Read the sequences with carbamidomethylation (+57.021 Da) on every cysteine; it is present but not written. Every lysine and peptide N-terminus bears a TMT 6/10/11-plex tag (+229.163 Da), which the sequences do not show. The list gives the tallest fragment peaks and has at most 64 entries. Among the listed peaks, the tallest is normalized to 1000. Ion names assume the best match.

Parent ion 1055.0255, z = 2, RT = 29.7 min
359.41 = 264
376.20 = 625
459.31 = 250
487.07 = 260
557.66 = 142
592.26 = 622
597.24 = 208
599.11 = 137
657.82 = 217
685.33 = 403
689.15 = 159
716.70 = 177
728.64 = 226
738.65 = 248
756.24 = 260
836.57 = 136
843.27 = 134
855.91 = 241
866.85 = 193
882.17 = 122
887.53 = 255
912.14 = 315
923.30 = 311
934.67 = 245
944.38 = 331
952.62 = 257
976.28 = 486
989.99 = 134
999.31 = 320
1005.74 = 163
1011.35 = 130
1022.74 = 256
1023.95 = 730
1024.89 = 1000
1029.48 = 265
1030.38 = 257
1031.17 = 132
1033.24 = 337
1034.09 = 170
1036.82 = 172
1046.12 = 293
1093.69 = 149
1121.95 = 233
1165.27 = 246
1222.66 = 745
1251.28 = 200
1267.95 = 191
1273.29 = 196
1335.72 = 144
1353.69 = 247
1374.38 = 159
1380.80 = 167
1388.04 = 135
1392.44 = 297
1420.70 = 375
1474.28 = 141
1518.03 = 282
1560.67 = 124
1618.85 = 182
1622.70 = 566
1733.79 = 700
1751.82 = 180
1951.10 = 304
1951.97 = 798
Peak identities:
y1 376.20
a2 459.31
b2 487.07
y3 592.26
b4 685.33
b5 756.24
y5 836.57
b6 887.53
y6 923.30
b7 944.38
a8 1029.48
precursor-H2O^2 1046.12
y8 1165.27
y9 1222.66
y10 1353.69
b13 1618.85
y13 1622.70
b14 1733.79
First choice: EQPTAMGLESEDTDK (prob. 99%)
Monoisotopic mass: 2108.0349 Da
Share of listed intensity explained: 37%
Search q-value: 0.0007
Taxon: Mus musculus
Precursor neutral mass: 2108.036 Da

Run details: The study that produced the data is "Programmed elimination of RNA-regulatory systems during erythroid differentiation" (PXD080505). The study covers Homo sapiens and Mus musculus. Sorted reticulocytes lysed in urea, reduced/alkylated, chloroform-methanol precipitated, Trypsin/LysC digested, TMT labeled, pooled, basic pH reversed-phase fractionated (12 fractions), nanoLC on Accucore C18, Orbitrap Lumos/Ascend with FAIMS in SPS-MS3 mode. Cleavage enzyme: trypsin. Fragmentation method: CID. Fragment tolerance: 0.5 m/z.